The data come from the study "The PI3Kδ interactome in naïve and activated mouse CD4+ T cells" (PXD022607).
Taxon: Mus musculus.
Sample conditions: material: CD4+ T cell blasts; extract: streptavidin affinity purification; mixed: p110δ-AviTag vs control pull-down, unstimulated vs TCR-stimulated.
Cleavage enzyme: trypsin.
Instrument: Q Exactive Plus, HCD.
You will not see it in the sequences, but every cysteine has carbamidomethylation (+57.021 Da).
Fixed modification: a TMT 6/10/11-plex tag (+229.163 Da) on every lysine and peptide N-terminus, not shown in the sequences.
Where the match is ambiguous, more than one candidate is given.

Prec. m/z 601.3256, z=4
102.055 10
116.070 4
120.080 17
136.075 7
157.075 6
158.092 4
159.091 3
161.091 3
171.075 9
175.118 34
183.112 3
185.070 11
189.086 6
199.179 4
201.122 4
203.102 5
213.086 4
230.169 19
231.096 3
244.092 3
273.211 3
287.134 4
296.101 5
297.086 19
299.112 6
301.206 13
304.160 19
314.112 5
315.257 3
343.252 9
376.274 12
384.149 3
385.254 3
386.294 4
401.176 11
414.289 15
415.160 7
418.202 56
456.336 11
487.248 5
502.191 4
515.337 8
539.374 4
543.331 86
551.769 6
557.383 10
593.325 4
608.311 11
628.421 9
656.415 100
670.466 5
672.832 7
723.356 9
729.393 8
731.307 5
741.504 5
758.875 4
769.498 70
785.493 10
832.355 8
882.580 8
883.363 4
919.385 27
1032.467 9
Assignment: IITLDTATEIEGLSTGCK plus a sodium ion in place of a proton (+21.982 Da), site not determined
Conf.: low
Other candidates: nothing close
Annotated peaks: [(376.27, "y1"), (593.33, "y3"), (551.77, "y8^2+"), (608.31, "y9^2+"), (672.83, "y10^2+"), (723.36, "y11^2+"), (758.88, "y12^2+"), (343.25, "b1"), (456.34, "b2"), (557.38, "b3"), (670.47, "b4"), (785.49, "b5"), (539.37, "b3-18"), (315.26, "a1"), (102.06, "imm(E)"), (230.17, "whole tag")]